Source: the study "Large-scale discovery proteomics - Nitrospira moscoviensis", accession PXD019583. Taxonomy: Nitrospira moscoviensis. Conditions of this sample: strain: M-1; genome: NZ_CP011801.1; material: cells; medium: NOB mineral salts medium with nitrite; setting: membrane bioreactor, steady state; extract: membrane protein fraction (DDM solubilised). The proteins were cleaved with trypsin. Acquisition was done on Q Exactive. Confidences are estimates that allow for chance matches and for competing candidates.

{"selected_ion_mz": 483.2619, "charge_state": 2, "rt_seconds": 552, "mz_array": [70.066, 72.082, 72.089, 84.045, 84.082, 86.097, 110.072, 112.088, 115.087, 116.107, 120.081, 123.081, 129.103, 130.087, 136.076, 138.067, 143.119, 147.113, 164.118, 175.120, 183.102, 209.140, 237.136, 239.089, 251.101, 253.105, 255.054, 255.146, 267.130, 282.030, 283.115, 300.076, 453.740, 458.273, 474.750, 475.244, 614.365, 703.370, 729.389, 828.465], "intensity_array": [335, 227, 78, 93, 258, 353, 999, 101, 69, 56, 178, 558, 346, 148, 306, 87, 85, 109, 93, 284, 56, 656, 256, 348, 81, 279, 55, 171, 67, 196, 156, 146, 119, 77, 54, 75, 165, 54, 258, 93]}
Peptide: HVLGTGEPR
Posterior probability: 90%
Elemental formula: C41H68N14O13
Monoisotopic mass: 964.5090 Da
Precursor mass error: +0.2 ppm
Matched intensity: 48%
Bonds covered: 3 of 8
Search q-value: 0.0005
Observed mass: 964.509 Da
Order not fixed by the main ion series: L3-P8
Matched peaks: imm P (70.07), imm V (72.08), imm E-H2O (84.05), imm L/I (86.10), imm H (110.07), imm R-NH3 (112.09), y1 (175.12), a2 (209.14), b2 (237.14), y2-NH3 (255.15), prec-NH3 2+ (474.75), y7 (729.39), y8 (828.47)